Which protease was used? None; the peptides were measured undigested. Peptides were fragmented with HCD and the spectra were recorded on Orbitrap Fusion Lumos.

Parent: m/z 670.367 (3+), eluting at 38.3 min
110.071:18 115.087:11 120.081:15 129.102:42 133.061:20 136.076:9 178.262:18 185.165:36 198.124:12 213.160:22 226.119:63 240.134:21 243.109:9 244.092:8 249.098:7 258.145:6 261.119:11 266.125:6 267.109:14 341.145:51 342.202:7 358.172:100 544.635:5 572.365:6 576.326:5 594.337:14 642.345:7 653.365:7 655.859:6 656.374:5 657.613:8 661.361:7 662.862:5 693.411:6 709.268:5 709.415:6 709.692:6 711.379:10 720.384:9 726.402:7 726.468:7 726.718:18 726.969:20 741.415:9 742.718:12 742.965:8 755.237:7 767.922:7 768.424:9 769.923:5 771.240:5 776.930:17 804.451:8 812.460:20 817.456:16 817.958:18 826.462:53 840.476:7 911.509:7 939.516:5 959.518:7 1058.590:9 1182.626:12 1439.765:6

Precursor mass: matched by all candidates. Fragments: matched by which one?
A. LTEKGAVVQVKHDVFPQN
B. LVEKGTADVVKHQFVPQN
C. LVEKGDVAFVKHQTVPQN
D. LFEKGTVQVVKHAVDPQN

Answer: C

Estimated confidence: 0.99
Peak assignments:
mz,ion
133.061,y1
261.119,y2
358.172,y3
213.160,b2
342.202,b3
642.345,b6
741.415,b7
959.518,b9
1058.590,b10
726.402,b13²⁺
776.930,b14²⁺
826.462,b15²⁺
243.109,y2-H2O
244.092,y2-NH3
341.145,y3-NH3
653.365,b12-H2O²⁺
767.922,b14-H2O²⁺
817.456,b15-H2O²⁺
185.165,a2
198.124,internal PQ-CO
226.119,internal PQ
240.134,internal EK-H2O
258.145,internal EK
266.125,internal HQ
110.071,imm(H)
120.081,imm(F)
768.424,b14-H2O²⁺+i
817.958,b15-H2O²⁺+i